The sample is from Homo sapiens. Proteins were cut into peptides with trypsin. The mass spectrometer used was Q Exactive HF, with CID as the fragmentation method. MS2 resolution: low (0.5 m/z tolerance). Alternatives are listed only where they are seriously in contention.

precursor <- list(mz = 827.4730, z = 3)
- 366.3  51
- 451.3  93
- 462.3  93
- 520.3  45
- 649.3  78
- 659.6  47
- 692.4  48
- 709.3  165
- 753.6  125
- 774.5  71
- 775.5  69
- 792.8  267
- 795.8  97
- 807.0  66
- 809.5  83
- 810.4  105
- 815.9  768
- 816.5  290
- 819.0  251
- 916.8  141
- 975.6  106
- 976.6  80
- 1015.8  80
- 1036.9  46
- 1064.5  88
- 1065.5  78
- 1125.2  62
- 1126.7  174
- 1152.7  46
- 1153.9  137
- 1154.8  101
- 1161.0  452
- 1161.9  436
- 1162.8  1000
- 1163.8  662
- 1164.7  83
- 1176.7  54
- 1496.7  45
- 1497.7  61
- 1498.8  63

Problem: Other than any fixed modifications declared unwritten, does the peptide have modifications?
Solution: Yes, the peptide bears a TMTpro tag on the N-terminus and a TMTpro tag on K17.

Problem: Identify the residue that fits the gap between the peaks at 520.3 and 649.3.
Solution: With a residue mass of 129.0, glutamate (E) matches the gap of 129.0.

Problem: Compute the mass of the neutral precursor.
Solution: The value is 2479.397 Da, the product of (m/z − 1.00728) and 3.

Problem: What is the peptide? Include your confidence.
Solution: [+304.2071]-SQEGTQEVSVRPSVIQK[+304.2071] - 99%

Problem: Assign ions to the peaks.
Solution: 451.3 y1, 692.4 y3, 975.6 y6, 659.6 y9(2+), 709.3 y10(2+), 916.8 y14(2+), 520.3 b2, 649.3 b3, 1064.5 b7, 753.6 b11(2+), 1015.8 b16(2+), 774.5 y4-NH3, 976.6 y6 iso1

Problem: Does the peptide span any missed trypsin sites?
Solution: No site was missed.

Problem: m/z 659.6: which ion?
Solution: The identity of the m/z 659.6 peak is y9(2+): the last 9 residues (SVRPSVIQK), charge 2+.